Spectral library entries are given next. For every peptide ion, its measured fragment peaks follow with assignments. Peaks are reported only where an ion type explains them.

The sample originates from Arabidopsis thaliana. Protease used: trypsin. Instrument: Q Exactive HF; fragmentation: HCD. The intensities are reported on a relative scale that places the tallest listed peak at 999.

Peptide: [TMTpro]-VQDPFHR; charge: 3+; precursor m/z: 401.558
404.283,999 = b1
305.214,856 = intact tag
175.119,829 = y1
556.299,827 = y4
110.072,606 = imm. H
459.246,539 = y3
312.178,418 = y2
101.071,380 = imm. Q
376.287,376 = a1
647.369,225 = b3
532.342,182 = b2
295.151,179 = y2-NH3
278.653,154 = y4^2+
120.081,146 = imm. F
285.134,141 = FH internal
158.093,124 = y1-NH3
539.273,109 = y4-NH3
442.220,72 = y3-NH3
112.087,68 = imm. R-NH3
382.188,64 = PFH internal
294.167,57 = y2-H2O
630.341,53 = b3-NH3
Match confidence: confident, 99%

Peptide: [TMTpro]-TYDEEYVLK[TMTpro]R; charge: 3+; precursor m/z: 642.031
175.119,999 = y1
136.076,893 = imm. Y
305.215,425 = intact tag
684.353,264 = b3
102.056,240 = imm. E
406.262,216 = b1
813.396,156 = b4
158.093,154 = y1-NH3
620.865,140 = y7^2+
112.087,135 = imm. R-NH3
590.396,131 = y2-NH3
491.822,119 = y5^2+
703.480,110 = y3-NH3
Match confidence: confident, 98%

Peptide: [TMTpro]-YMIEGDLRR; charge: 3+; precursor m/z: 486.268
175.119,999 = y1
468.278,973 = b1
222.656,958 = y3^2+
599.320,732 = b2
136.076,593 = imm. Y
305.214,336 = intact tag
102.056,276 = imm. E
104.053,274 = imm. M
427.278,256 = y3-NH3
112.087,237 = imm. R-NH3
728.367,217 = y6-NH3
444.304,196 = y3
440.283,194 = a1
841.451,179 = b4
308.680,170 = y5^2+
712.405,97 = b3
158.093,90 = y1-NH3
314.193,88 = y2-NH3
616.353,87 = y5
571.328,82 = a2
214.143,82 = y3-NH3^2+
270.193,70 = LR internal
Match confidence: confident, 99%

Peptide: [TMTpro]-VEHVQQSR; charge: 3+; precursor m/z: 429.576
110.072,999 = imm. H
533.326,577 = b2
518.268,308 = y4
617.336,275 = y5
404.283,242 = b1
175.119,173 = y1
335.696,139 = b3^2+
390.209,93 = y3
883.436,87 = y7
501.240,87 = y4-NH3
754.395,86 = y6
158.092,81 = y1-NH3
376.288,75 = a1
505.331,75 = a2
305.214,71 = intact tag
670.384,70 = b3
500.258,69 = y4-H2O
262.151,54 = y2
102.055,53 = imm. E
245.125,52 = y2-NH3
267.109,49 = EH internal
112.087,48 = imm. R-NH3
249.098,47 = EH-H2O internal
642.390,40 = a3
209.140,39 = HV-CO internal
228.134,36 = VQ internal
239.114,34 = EH-CO internal
377.701,34 = y6^2+
373.183,33 = y3-NH3
101.071,28 = imm. Q
366.177,24 = EHV internal
257.125,23 = QQ internal
237.135,23 = HV internal
865.424,17 = y7-H2O
372.200,15 = y3-H2O
Match confidence: confident, 99%